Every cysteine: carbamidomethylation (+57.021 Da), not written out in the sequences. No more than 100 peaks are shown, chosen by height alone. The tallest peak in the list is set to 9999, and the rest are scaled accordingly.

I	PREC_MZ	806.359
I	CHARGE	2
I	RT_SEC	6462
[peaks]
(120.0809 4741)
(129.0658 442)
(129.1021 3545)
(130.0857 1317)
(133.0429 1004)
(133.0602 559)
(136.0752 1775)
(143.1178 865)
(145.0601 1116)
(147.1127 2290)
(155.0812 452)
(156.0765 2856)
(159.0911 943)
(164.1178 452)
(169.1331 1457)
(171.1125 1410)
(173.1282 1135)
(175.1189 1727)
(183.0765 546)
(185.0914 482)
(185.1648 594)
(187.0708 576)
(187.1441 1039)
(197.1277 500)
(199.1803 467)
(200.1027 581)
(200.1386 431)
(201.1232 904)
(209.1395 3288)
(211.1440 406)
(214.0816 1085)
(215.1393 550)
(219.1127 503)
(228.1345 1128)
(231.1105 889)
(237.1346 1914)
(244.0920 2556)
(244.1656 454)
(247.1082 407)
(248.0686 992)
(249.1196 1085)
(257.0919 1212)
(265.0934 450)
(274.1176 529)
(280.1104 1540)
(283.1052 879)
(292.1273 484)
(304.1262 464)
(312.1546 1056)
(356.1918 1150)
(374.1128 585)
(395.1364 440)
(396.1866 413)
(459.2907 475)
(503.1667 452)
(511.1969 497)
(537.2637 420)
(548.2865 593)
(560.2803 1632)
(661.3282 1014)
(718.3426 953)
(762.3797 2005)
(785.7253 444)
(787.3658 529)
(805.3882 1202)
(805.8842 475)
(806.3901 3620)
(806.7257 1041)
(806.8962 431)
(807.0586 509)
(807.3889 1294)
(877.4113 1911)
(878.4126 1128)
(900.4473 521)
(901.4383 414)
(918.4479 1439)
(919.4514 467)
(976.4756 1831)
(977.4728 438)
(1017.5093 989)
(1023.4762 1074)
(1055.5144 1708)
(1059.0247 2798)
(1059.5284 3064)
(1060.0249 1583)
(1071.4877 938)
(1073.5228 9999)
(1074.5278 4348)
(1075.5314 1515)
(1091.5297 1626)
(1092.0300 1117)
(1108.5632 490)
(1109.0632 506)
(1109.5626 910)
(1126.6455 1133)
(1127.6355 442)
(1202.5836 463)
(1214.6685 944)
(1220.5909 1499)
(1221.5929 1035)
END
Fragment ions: 156.08 y1, 356.19 y3, 560.28 y5, 661.33 y6, 762.38 y7, 976.48 y9, 1073.52 y10, 537.26 y10^2, 1220.59 y11, 145.06 b2, 1055.51 y10-H2O, 1202.58 y11-H2O, 214.08 b3-H2O, 374.11 b4-H2O, 274.12 GFS-H2O internal, 292.13 GFS internal, 312.15 PVD internal, 395.14 SCF internal, 120.08 imm. F, 133.04 imm. C(cam), 977.47 y9 M+1, 1074.53 y10 M+1, 1075.53 y10 M+2, 1221.59 y11 M+1
Proposed sequence: GSSCFPVDTTGFSLH
Certainty: high, 99%
Alternatives: n/a
Formula: C70H102N18O24S
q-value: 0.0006
Protein: Beta-adducin (Add2, Q9QYB8)
Location: 198-212
Species: Mus musculus
Cleavage: one end was not made by the enzyme
Residues the ladder does not order: G1-S2, S3-C4, V7-D8, G11-F12, S13-L14

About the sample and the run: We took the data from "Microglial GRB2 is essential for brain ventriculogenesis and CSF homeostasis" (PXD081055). Derived from Mus musculus. The sample: material: whole brain; genotype: wild type (Grb2 fl/fl control). The enzyme used for digestion was trypsin. The measurements used Q Exactive Plus as the mass spectrometer and HCD for fragmentation.